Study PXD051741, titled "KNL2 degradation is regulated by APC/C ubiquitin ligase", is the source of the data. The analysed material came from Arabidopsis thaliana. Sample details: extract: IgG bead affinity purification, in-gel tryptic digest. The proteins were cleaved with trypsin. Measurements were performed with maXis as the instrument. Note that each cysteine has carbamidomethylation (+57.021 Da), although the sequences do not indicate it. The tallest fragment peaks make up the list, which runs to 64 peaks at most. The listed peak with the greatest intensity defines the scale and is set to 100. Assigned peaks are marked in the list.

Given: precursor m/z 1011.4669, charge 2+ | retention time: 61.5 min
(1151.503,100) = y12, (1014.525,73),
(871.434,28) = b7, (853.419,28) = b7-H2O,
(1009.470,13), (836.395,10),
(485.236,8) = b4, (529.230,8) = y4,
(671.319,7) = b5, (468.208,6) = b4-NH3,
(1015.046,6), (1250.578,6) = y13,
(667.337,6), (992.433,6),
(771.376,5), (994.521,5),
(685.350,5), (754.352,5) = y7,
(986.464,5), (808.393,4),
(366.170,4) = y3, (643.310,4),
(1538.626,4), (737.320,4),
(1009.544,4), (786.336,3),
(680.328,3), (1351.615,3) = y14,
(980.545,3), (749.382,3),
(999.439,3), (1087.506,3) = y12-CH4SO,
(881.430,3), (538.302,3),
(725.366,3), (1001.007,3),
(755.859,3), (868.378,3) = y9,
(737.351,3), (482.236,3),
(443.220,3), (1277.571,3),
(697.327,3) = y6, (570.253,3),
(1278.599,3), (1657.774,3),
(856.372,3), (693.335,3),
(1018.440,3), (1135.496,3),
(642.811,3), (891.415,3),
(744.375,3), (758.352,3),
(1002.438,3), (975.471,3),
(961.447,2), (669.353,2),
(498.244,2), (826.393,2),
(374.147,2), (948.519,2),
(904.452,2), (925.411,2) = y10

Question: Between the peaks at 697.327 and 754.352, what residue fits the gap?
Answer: Gap: 57.025 | Match: glycine (G) | Residue mass: 57.021

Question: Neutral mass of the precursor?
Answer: Result 2020.919 Da; calc: (m/z − 1.00728) × 2.

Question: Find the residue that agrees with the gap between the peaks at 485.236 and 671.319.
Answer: Here the gap is 186.083, a match for tryptophan (W) with its residue mass of 186.079.

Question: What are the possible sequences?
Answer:
1. QNIEWTVPEGGGGPAYSLM[Oxidation], very strong